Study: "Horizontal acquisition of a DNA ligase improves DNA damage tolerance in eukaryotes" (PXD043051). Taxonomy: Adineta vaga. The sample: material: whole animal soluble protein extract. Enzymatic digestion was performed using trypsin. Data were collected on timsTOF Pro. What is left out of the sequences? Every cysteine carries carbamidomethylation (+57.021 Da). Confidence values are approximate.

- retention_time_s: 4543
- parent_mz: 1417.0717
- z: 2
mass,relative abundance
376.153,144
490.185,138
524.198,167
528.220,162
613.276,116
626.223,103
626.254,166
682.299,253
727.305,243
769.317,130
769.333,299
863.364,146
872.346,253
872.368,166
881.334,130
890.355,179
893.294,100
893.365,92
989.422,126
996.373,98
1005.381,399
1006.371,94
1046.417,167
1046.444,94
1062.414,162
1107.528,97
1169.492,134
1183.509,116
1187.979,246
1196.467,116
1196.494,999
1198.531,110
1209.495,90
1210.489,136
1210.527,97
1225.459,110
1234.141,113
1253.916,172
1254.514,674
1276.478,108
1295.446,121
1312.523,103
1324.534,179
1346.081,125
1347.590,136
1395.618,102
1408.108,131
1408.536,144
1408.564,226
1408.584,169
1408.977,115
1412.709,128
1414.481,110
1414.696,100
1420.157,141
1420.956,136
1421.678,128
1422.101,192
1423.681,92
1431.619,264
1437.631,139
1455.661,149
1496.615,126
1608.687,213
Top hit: YYDPSTYDGYNVADYGGYSDNFMR
Certainty: almost certain, 99%
Modified residues: none; Molecular formula: C127H165N29O44S; Mass error: +0.1 ppm; Share of listed intensity explained: 40%; Bonds covered: 13 of 23; Observed mass: 2832.129 Da; Order not shown by the fragments: Y1-D3, P4-S5, N11-A13, G17-Y18, D20-R24
Fragment assignments: 682.299 = y5, 769.333 = y6, 989.422 = y8, 1046.444 = y9, 1209.495 = y10, 1324.534 = y11, 1608.687 = y14, 1196.494 = y21 2+, 626.254 = b5, 727.305 = b6, 890.355 = b7, 1005.381 = b8, 1062.414 = b9, 1225.459 = b10, 1187.979 = y21-NH3 2+, 872.346 = b7-H2O, 1408.564 = precursor-NH3 2+, 376.153 = internal YDP